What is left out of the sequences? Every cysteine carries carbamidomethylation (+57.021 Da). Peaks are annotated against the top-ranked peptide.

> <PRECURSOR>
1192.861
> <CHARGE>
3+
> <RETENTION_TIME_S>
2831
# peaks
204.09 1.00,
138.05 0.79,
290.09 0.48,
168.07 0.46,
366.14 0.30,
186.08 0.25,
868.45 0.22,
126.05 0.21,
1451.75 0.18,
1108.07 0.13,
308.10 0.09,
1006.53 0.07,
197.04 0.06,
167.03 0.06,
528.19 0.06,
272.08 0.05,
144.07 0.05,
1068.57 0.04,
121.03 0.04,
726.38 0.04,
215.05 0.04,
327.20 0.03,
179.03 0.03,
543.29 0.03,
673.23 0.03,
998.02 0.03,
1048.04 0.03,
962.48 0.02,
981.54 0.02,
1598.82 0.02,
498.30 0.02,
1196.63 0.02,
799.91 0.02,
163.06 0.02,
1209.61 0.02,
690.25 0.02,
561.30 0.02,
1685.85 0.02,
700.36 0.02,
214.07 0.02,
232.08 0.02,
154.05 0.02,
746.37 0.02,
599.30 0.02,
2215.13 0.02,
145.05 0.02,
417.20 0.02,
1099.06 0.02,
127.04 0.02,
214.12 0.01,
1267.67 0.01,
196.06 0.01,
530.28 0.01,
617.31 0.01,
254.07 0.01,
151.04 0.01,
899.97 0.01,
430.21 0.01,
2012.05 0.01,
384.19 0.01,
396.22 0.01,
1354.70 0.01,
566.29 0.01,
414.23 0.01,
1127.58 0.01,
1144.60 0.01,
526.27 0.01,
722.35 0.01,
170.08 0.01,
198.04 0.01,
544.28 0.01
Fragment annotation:
498.30  y4
700.36  y6
868.45  y8
981.54  y9
1068.57  y10
1196.63  y11
1267.67  y12
1354.70  y13
1451.75  y14
726.38  y14++
1598.82  y15
799.91  y15++
1685.85  y16
899.97  y17++
214.12  b2
327.20  b3
414.23  b4
561.30  b5
1144.60  b11
396.22  b4-H2O
543.29  b5-H2O
544.28  b5-NH3
1127.58  b11-NH3
138.05  ox HexNAc fragment
144.07  ox HexNAc fragment
168.07  ox HexNAc-2H2O
186.08  ox HexNAc-H2O
204.09  ox HexNAc
290.09  ox NeuGc-H2O
308.10  ox NeuGc
366.14  ox HexHexNAc
528.19  ox Hex2HexNAc
1006.53  Y0++
1108.07  Y1++
1209.61  Y2++
2012.05  Y0
2215.13  Y1
384.19  int. PSAQ
Putative peptide: VN(+1564.54)LSFPSAQSLPASDTHLK
Estimated probability: 90%
Elemental formula: C148H238N28O73
Calculated monoisotopic mass: 3575.5772 Da
Explained intensity: 83%
Protein: Pregnancy zone protein (Pzp, Q61838)
Taxon: Mus musculus
Precursor neutral mass: 3575.561 Da
Stretches of unproven order: V1-N2, P12-A13, S14-D15, T16-K19

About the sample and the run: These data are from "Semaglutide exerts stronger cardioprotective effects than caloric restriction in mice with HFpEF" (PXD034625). The sample derives from Mus musculus. Experimental condition: material: blood plasma. Enzymatic digestion was performed using trypsin. Fragmentation mode: HCD.